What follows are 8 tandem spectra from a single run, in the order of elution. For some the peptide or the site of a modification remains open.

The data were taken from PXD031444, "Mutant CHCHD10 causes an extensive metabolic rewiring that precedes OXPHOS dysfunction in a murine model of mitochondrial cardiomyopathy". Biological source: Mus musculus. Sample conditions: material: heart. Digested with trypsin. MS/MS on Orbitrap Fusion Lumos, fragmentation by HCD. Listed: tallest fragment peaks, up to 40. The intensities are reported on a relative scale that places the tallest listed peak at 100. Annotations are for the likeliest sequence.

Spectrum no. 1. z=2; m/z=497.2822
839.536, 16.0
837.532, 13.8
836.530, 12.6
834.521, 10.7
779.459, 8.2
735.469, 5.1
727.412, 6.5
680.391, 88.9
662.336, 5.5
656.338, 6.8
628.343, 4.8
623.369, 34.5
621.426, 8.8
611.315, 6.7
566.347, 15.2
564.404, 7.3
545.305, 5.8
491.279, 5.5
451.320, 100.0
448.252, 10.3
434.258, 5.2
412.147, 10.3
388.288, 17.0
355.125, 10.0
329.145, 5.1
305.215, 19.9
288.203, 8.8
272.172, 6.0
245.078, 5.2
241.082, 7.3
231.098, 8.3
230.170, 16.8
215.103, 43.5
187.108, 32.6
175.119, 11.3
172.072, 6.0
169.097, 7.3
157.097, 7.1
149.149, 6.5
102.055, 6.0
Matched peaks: {"451.320": "y1 +K(tmtpro)", "566.347": "y2 +D", "623.369": "y3 +G", "680.391": "y4 +G", "779.459": "y5 +V", "215.103": "b2 +VD", "187.108": "a2", "157.097": "int VG", "329.145": "int DVGG", "305.215": "tag ion"}
Suggested sequence: VDVGGDK(tmtpro) (confidence 0.99)
Monoisotopic mass: 992.5463 Da; Precursor mass error: +3.6 ppm; Backbone bonds with an ion: 5 of 6; Precursor neutral mass: 992.550 Da; Order not shown by the fragments: V1-D2

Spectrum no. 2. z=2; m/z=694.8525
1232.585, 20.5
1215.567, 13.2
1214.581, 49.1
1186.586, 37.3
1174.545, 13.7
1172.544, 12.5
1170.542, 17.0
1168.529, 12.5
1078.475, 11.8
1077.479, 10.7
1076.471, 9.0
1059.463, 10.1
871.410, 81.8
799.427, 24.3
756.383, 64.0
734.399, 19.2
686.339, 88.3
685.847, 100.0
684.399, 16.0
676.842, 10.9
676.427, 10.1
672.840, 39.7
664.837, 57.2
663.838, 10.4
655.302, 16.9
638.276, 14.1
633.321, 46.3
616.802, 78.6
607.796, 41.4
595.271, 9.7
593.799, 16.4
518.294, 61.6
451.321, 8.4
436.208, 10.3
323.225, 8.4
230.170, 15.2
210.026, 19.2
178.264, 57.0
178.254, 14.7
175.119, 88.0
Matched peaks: {"175.119": "y1 +R", "518.294": "y4 +LTE", "633.321": "y5 +D", "756.383": "b4", "871.410": "b5 +D", "1214.581": "b8 +LTE", "1186.586": "a8", "685.847": "parent-H2O++", "686.339": "parent-NH3++"}
Suggested sequence: (tmtpro)-QVSDDLTER, carrying a sodium ion in place of a proton (+21.982 Da) at an undetermined site (confidence 0.30); or something unlisted (confidence 0.70)
Precursor neutral mass: 1387.690 Da

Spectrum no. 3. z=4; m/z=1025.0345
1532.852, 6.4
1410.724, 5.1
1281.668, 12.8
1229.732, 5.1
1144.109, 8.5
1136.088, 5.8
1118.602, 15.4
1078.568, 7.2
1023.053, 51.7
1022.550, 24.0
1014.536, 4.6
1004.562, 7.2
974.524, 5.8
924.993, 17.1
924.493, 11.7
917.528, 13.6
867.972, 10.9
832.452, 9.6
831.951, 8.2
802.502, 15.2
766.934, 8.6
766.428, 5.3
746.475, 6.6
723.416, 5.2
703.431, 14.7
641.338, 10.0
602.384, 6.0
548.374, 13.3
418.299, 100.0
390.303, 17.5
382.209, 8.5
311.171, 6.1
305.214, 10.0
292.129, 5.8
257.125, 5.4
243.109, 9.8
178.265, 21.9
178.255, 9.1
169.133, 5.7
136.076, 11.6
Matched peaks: {"548.374": "y2 +PK(tmtpro)", "746.475": "y4 +PT", "1229.732": "y9", "766.428": "y12++ +SSQ", "831.951": "y13++ +M", "924.493": "y15++ +NA", "1022.550": "y17++ +PV", "418.299": "b1 +(tmtpro)-I", "602.384": "b3 +PS", "703.431": "b4 +T", "802.502": "b5 +V", "917.528": "b6 +D", "1004.562": "b7 +S", "1118.602": "b8 +N", "1281.668": "b9 +Y", "390.303": "a1", "243.109": "int NQ", "257.125": "int QQ", "292.129": "int YQ", "311.171": "int PVN", "382.209": "int PVNA", "136.076": "immonium Y", "305.214": "tag ion", "766.934": "y12++ isotope", "832.452": "y13++ isotope", "924.993": "y15++ isotope", "1023.053": "y17++ isotope"}
Suggested sequence: (tmtpro)-IPSTVDSNYQQSSVNQPVNAMSSQAANARPTPK(tmtpro) isolated at M+1 (confidence 0.75); or (tmtpro)-IPSTVDSNYQQSSVNQPVNAMSSQ(deam)AANARPTPK(tmtpro) (confidence 0.05); or something unlisted (confidence 0.20)
A deamidated peptide is hard to tell from a heavier isotope of the unmodified one.
Precursor neutral mass: 4096.109 Da (M+1 peak)

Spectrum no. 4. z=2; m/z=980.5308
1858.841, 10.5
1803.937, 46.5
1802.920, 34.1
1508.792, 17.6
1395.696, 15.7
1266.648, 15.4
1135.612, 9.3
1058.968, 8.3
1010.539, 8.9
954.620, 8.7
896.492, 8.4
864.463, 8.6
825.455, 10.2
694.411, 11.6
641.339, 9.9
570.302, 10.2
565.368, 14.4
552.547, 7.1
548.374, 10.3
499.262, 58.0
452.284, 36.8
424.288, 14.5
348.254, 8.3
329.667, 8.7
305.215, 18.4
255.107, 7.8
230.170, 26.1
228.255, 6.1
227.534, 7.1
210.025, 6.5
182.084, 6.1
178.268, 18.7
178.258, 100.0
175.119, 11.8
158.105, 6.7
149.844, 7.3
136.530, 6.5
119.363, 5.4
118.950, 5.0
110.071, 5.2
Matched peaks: {"175.119": "y1 +R", "499.262": "y4 +E(-h2o)VN", "570.302": "y5 +A", "641.339": "y6 +A", "825.455": "y8 +AL", "896.492": "y9 +A", "1010.539": "y10 +N", "1266.648": "y12 +QQ", "1395.696": "y13 +E", "1508.792": "y14 +L", "452.284": "b1 +(tmtpro)-F", "565.368": "b2 +L", "694.411": "b3 +E", "1135.612": "b7", "424.288": "a1", "305.215": "tag ion"}
Suggested sequence: (tmtpro)-FLEQQNAALAAE(-h2o)VNR (confidence 0.85); or something unlisted (confidence 0.15)
Monoisotopic mass: 1959.0499 Da; Precursor mass error: -1.4 ppm; Backbone bonds with an ion: 10 of 14; Precursor neutral mass: 1959.047 Da; Order not shown by the fragments: A8-L9, E12-N14

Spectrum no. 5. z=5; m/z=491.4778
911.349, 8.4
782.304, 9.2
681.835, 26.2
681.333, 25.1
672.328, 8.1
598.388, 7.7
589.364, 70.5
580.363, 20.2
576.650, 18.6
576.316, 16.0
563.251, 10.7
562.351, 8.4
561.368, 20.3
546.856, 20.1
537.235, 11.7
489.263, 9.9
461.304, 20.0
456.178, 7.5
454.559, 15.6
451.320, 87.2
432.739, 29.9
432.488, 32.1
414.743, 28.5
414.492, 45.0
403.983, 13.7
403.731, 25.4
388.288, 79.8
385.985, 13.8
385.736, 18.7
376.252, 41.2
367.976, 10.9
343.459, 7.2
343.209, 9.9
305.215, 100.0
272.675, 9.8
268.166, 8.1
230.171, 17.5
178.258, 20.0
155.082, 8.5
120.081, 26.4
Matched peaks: {"451.320": "y1 +K(tmtpro)", "580.363": "y2 +E", "681.333": "y9++", "376.252": "b1 +(tmtpro)-A", "589.364": "b3 +NV", "546.856": "b5++ +AK(tmtpro)", "562.351": "y2-H2O", "672.328": "y9-H2O++", "561.368": "a3", "268.166": "int PGL", "120.081": "immonium F", "305.215": "tag ion", "681.835": "y9++ isotope"}
Suggested sequence: (tmtpro)-ANVAK(tmtpro)PGLVDDFEK(tmtpro), carrying a calcium ion in place of two protons (+37.947 Da) at an undetermined site (confidence 0.40); or something unlisted (confidence 0.60)
Precursor neutral mass: 2452.353 Da

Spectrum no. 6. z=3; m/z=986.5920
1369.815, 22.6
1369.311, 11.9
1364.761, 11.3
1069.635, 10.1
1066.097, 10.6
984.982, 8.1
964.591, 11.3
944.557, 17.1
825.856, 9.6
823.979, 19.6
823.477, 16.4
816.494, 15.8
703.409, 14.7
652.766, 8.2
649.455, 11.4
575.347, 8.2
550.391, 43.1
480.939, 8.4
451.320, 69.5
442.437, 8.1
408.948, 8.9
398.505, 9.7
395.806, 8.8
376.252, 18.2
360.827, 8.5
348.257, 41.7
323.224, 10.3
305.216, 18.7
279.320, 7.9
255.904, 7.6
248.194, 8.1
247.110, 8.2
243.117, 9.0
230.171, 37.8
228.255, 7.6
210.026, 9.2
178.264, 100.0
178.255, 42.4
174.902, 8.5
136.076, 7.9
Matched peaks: {"451.320": "y1 +K(tmtpro)", "550.391": "y2 +V", "649.455": "y3 +V", "964.591": "y6 +SDL", "376.252": "b1 +(tmtpro)-A", "575.347": "b4 +AGA", "703.409": "b5 +Q", "816.494": "b6 +I", "944.557": "b7 +Q", "348.257": "a1", "305.216": "tag ion"}
Suggested sequence: (tmtpro)-AAGAQIQGM(ox)K(tmtpro)EVLASDLVVK(tmtpro) isolated at M+1 (confidence 0.90)
Monoisotopic mass: 2955.7249 Da; Backbone bonds with an ion: 9 of 19; Precursor neutral mass: 2956.754 Da (M+1 peak); Order not shown by the fragments: A2-A4, G8-A14, S15-L17

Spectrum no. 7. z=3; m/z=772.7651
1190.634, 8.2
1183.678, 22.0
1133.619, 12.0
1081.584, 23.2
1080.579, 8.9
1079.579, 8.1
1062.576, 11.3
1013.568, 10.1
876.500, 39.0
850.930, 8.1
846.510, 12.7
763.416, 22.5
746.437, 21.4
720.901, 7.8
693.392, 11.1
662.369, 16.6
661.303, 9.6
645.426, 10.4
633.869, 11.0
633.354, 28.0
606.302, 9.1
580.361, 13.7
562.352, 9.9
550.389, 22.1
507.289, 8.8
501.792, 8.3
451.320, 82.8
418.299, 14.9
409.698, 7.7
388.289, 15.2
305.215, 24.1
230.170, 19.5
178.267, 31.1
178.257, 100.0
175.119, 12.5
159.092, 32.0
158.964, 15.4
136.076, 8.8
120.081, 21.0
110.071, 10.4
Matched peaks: {"451.320": "y1 +K(tmtpro)", "550.389": "y2 +V", "1013.568": "y6", "507.289": "y6++", "1183.678": "y8 +GL", "720.901": "y10++ +WA", "418.299": "b1 +(tmtpro)-L", "662.369": "b3 +ED", "763.416": "b4 +T", "876.500": "b5 +L", "1062.576": "b6 +W", "1133.619": "b7 +A", "1190.634": "b8 +G", "110.071": "immonium H", "159.092": "immonium W", "305.215": "tag ion"}
Suggested sequence: (tmtpro)-LEDTLWAGLTD(-h2o)QHVK(tmtpro) (confidence 0.50); or (tmtpro)-LEDTLWAGLT(-h2o)DQHVK(tmtpro) (confidence 0.35)
Too few site-determining ions to place the modification firmly.
Precursor neutral mass: 2315.273 Da

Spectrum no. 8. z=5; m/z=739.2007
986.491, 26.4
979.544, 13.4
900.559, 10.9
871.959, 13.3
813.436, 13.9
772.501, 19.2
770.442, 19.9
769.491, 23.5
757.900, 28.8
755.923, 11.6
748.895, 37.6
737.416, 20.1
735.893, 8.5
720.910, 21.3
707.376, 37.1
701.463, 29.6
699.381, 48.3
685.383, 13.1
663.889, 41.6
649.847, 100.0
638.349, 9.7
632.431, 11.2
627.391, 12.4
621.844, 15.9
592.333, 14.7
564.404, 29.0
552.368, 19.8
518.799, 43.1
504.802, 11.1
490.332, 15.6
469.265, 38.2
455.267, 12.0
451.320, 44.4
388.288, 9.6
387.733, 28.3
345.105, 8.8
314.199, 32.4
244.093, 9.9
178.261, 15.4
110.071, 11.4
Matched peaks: {"451.320": "y1 +K(tmtpro)", "564.404": "y2 +L", "701.463": "y3 +H", "772.501": "y4 +A", "900.559": "y5 +Q", "663.889": "y9++", "720.910": "y10++ +N", "770.442": "y11++ +V", "490.332": "b2 +(tmtpro)-KG", "627.391": "b3 +H", "314.199": "b3++", "387.733": "b4++ +F", "469.265": "b5++ +Y", "518.799": "b6++ +V", "592.333": "b7++ +F", "649.847": "b8++ +D", "699.381": "b9++ +V", "755.923": "b10++ +L", "813.436": "b11++ +D", "244.093": "int DQ", "110.071": "immonium H"}
Suggested sequence: (tmtpro)-KGHFYVFDVLDQDGNIVNPSEIQAHLK(tmtpro) (confidence 0.70); or K(tmtpro)GHFYVFDVLDQDGNIVNPSEIQAHLK(tmtpro) (confidence 0.30)
Too few site-determining ions to place the modification firmly.
Precursor neutral mass: 3690.967 Da